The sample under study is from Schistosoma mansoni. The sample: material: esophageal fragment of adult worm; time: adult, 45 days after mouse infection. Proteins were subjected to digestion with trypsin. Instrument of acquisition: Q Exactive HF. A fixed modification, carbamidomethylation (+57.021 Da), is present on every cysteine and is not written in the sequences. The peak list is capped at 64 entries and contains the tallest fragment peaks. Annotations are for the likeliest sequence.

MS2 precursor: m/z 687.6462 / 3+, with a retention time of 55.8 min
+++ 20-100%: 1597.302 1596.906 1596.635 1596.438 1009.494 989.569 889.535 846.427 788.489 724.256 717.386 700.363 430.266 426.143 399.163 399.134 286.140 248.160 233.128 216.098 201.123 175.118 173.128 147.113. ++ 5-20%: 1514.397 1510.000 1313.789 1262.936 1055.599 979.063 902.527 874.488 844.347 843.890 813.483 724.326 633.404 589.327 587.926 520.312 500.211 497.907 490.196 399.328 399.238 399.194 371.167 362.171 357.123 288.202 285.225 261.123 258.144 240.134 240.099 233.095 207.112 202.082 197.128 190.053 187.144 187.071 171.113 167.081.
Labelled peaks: 147.113 y1, 248.160 y2, 589.327 y5, 717.386 y6, 846.427 y7, 1009.494 y8, 843.890 y14²⁺, 724.256 b6, 700.363 y6-NH3, 357.123 b3-H2O, 233.095 a2, 371.167 internal-QNQ, 500.211 internal-EQNQ
Likeliest peptide: EMNSFDISQYEQNQVTK (prob. 0.99)
PTMs: none
Formula: C87H133N23O33S
Mass error: +0.5 ppm
Explained intensity: 26%
Bonds covered: 8 of 16
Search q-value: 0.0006
Organism: Schistosoma mansoni
Measured neutral mass: 2059.917 Da